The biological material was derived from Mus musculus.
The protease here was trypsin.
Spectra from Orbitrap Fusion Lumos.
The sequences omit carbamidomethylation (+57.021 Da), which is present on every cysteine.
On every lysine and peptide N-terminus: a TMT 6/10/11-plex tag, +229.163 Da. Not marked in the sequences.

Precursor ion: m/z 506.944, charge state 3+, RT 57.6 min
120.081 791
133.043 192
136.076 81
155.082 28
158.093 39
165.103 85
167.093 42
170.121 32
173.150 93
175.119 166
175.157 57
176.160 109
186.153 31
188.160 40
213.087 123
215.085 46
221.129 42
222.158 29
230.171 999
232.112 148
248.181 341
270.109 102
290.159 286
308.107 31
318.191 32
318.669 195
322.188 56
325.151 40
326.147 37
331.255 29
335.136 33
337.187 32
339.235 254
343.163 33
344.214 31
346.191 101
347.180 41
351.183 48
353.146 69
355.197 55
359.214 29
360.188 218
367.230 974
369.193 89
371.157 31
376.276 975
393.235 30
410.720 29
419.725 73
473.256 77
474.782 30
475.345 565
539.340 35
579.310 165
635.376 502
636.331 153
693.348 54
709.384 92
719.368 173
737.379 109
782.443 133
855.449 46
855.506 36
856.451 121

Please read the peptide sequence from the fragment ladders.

The neutral mass calculated from the precursor m/z 506.944 and charge 3+ is 1517.810 Da.

Start at 19.018 (water plus a proton) and follow the y series from the C-terminus:
y1 376.276: +357.258 = K(+229.16)
y2 475.345: +99.069 = V
y3 635.376: +160.031 = C(+57.02)
y4 782.443: +147.067 = F
How far from the last y ion to MH+? 736.37 = a stretch that the mass alone does not identify

b series from the N-terminal end, starting value H+ (1.007):
b1 367.230: +366.223 = H with the terminal +229.16
b3 579.310: +212.080 = a gap (could be D + P, in either order)
b4 636.331: +57.021 = G
b5 737.379: +101.048 = T

What the steps support is H[gap 212.080]GTFCVK; they leave the rest open.

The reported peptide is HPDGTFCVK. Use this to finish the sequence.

212.080 = PD (calculated 212.080)
Peptide mass: 1517.807 Da (calculated).

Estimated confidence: almost certain, 99%
Interpreted peaks: tag ion 230.171, y1 376.276, b1 367.230, Imm-F 120.081, y2 475.345, y3 635.376, b3++ 290.159, a1 339.235, b5-H2O++ 360.188, b4++ 318.669, Imm-C(cam) 133.043, b5-H2O 719.368, b3 579.310, b4 636.331, y4 782.443, int. PD 213.087, b5 737.379, int. PDG 270.109, a5 709.384, b5++ 369.193, y3++ 318.191, int. FC 308.107, int. PDGT 371.157